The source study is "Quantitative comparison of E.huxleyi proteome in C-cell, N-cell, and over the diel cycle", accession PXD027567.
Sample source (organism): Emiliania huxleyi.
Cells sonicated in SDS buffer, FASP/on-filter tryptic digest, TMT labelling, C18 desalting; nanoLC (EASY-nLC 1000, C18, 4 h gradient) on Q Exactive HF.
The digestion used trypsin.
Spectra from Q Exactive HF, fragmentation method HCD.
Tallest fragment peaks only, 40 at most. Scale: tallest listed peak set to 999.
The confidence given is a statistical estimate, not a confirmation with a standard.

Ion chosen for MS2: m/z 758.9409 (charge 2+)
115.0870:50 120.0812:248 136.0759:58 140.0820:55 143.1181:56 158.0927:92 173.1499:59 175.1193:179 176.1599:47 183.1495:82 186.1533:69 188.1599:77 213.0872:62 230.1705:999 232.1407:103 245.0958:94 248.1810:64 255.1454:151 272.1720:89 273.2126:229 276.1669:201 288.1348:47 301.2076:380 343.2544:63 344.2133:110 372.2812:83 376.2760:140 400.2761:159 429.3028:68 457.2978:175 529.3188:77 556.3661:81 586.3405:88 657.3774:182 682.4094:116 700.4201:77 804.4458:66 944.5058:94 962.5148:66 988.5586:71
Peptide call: [TMT6plex]-AVEGAFASVIAPR
Reliability: 0.99
Mods: a TMT 6/10/11-plex tag on the N-terminus
Chemical formula: C66[13C]4H114N17[15N]O19
Calculated monoisotopic mass: 1515.8612 Da
Cleavages seen: 9 of 12
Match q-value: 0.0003
Taxon: Emiliania huxleyi
Order taken from the database: A7-S8, V9-A11
Matched peaks: {"F immonium": 120.0812, "y1-NH3": 158.0927, "y1": 175.1193, "cleaved tag": 230.1705, "y2-NH3": 255.1454, "y2": 272.1720, "a1": 273.2126, "b1": 301.2076, "a2": 372.2812, "b2": 400.2761, "b3": 529.3188, "b4": 586.3405, "b5": 657.3774, "b6": 804.4458, "b8-H2O": 944.5058, "b8": 962.5148, "y10": 988.5586}